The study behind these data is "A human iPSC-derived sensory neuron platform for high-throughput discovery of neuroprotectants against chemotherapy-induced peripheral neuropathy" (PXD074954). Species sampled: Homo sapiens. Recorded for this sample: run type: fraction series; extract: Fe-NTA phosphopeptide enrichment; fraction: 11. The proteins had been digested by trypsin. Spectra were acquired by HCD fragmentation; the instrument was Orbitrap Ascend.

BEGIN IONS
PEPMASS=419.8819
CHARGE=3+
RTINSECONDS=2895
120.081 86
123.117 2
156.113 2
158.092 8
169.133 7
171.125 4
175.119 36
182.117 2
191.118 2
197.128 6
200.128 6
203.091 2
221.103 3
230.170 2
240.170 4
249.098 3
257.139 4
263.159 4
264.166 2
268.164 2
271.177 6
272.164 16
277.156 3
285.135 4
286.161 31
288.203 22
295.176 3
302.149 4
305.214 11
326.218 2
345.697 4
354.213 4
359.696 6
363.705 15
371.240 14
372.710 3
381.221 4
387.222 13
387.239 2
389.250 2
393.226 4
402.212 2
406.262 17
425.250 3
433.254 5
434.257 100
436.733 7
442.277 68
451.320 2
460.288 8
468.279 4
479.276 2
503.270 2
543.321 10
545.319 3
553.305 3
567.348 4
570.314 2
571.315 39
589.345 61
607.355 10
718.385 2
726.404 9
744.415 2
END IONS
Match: [TMTpro]-EHFAT[Phospho]IR (99%)
Elemental formula: C47[13C]7H86N13[15N]2O17P; Explained intensity: 80%; Protein match: Serine/threonine-protein kinase TAO1 (TAOK1, Q7L7X3); Position in protein: 436-442; Organism: Homo sapiens
Peak identities:
m/z 175.119: y1
m/z 288.203: y2
m/z 434.257: b1
m/z 571.315: b2
m/z 286.161: b2 2+
m/z 718.385: b3
m/z 359.696: b3 2+
m/z 158.092: y1-NH3
m/z 271.177: y2-NH3
m/z 371.240: y3-H3PO4
m/z 442.277: y4-H3PO4
m/z 589.345: y5-H3PO4
m/z 295.176: y5-H3PO4 2+
m/z 726.404: y6-H3PO4
m/z 363.705: y6-H3PO4 2+
m/z 553.305: b2-H2O
m/z 277.156: b2-H2O 2+
m/z 436.733: b5-H3PO4 2+
m/z 406.262: a1
m/z 543.321: a2
m/z 387.222: precursor-H3PO4 3+
m/z 257.139: internal-HF-CO
m/z 285.135: internal-HF
m/z 120.081: imm F
m/z 305.214: cleaved tag